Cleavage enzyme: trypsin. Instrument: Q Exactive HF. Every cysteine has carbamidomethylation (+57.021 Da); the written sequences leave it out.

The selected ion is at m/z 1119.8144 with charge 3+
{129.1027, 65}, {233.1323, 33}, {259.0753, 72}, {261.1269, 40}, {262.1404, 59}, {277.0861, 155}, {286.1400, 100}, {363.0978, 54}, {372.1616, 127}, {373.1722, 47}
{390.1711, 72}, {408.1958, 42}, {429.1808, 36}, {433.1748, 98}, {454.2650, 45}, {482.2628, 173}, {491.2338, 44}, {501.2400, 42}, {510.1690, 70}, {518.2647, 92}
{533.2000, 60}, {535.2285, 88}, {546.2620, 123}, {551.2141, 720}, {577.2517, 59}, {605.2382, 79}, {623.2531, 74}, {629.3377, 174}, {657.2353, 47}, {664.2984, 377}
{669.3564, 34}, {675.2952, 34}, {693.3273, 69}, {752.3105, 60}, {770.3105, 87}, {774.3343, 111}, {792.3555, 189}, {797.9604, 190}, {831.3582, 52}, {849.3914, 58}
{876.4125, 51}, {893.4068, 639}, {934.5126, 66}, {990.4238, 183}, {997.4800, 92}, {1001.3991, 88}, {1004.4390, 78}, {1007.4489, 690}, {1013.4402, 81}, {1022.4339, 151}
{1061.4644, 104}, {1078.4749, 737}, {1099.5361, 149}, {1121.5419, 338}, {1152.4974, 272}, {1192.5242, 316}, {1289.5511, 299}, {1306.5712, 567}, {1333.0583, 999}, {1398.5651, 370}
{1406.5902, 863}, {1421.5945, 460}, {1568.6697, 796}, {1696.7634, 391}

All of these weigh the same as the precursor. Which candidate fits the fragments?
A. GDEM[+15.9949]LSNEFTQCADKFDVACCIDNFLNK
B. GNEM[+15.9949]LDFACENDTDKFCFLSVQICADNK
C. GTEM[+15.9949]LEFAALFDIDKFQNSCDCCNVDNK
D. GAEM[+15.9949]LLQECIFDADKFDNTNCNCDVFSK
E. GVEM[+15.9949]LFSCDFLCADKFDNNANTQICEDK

E: GVEM[+15.9949]LFSCDFLCADKFDNNANTQICEDK.

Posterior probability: 99%
Ion assignments: a2 at 129.1027 | internal M[+15.9949]L-CO at 233.1323 | internal EM[+15.9949]-H2O at 259.0753 | internal M[+15.9949]L at 261.1269 | y2 at 262.1404 | internal EM[+15.9949] at 277.0861 | b3 at 286.1400 | internal SCD at 363.0978 | internal EM[+15.9949]L-H2O at 372.1616 | y3-H2O at 373.1722 | internal EM[+15.9949]L at 390.1711 | internal M[+15.9949]LF at 408.1958 | b4 at 433.1748 | b5-CH4SO at 482.2628 | internal FSCD at 510.1690 | a5 at 518.2647 | y4-H2O at 533.2000 | b5 at 546.2620 | y4 at 551.2141 | y5 at 664.2984 | b6 at 693.3273 | y6 at 792.3555 | y7 at 893.4068 | y8-NH3 at 990.4238 | y8 at 1007.4489 | y9-NH3 at 1061.4644 | y9 at 1078.4749 | y10 at 1192.5242 | y21²⁺ at 1289.5511 | y11 at 1306.5712 | y22²⁺ at 1333.0583 | y23²⁺ at 1406.5902 | y12 at 1421.5945 | y13 at 1568.6697 | y14 at 1696.7634